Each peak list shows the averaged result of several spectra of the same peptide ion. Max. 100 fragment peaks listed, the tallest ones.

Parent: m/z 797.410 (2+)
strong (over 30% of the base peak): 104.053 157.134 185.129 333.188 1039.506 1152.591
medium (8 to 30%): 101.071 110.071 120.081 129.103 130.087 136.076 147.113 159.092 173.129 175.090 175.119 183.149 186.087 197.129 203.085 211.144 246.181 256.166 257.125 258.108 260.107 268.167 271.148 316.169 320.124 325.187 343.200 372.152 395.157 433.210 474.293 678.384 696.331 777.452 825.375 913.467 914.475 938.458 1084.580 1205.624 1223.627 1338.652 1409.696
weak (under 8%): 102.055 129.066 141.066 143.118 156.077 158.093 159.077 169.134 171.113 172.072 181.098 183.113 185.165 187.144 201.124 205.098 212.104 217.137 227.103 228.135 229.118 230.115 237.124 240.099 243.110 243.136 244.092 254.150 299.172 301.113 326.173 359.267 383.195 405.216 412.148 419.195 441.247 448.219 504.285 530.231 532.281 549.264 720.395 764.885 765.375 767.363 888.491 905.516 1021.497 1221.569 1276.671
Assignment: AIAN[Deamidated]AITLEFTDGTR
Est. probability: 0.99
Could also be: none in contention
Molecular formula: C69H112N18O25; Calculated monoisotopic mass: 1592.8046 Da; Share of listed intensity explained: 44%; Cleavages seen: 12 of 14; From protein: 2-methylcitrate dehydratase (prpD, P77243); Position in protein: 402-416; Residues whose order the peaks leave open: A1-I2, G13-T14
Ion assignments:
175.119 → y1
333.188 → y3
448.219 → y4
549.264 → y5
696.331 → y6
825.375 → y7
938.458 → y8
1039.506 → y9
1152.591 → y10
1223.627 → y11
1338.652 → y12
1409.696 → y13
185.129 → b2
256.166 → b3
158.093 → y1-17
1021.497 → y9-18
1205.624 → y11-18
157.134 → a2
141.066 → internal-GT-18
159.077 → internal-GT
243.136 → internal-LE
258.108 → internal-AN[Deamidated]A
102.055 → immonium E
120.081 → immonium F

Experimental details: The origin of the sample is Escherichia coli. Ion dissociation was performed by HCD.